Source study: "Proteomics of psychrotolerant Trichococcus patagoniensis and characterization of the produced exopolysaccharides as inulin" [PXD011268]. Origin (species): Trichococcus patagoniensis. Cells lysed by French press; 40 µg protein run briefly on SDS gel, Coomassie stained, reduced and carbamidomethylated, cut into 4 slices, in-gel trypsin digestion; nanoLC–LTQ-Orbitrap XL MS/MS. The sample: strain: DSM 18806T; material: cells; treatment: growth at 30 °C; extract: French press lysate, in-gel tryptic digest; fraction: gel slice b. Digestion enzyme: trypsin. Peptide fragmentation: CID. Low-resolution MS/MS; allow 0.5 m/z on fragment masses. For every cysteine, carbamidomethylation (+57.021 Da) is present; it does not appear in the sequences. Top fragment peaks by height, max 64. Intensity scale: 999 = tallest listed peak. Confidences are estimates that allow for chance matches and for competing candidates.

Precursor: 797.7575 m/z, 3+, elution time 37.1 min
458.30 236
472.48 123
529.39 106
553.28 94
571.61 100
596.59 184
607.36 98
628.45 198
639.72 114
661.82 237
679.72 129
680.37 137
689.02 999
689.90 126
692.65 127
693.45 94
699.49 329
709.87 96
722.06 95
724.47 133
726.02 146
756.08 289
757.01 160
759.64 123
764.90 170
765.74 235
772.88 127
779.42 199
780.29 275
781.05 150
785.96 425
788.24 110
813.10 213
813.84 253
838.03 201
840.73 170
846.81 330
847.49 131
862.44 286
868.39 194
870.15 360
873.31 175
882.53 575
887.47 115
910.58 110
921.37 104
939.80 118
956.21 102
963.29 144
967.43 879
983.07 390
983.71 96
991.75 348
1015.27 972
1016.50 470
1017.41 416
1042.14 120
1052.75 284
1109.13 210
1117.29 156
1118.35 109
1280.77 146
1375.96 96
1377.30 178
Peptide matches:
- IHQFSIM(+15.99)AAPTTSQYAGIVALR | 99%
PTMs: oxidation on M7; Elemental formula: C107H171N29O31S; Theoretical neutral mass: 2390.2417 Da; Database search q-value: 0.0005
Fragment assignments:
| m/z | ion |
|---|---|
| 458.30 | y_4 |
| 607.36 | b_11++ |
| 628.45 | y_6 |
| 689.02 | y_13++ |
| 699.49 | y_7 |
| 724.47 | y_14++ |
| 838.03 | b_15-H2O++ |
| 846.81 | b_15++ |
| 862.44 | y_8 |
| 882.53 | b_16++ |
| 967.43 | b_18++ |
| 1052.75 | b_20++ |
| 1109.13 | b_21++ |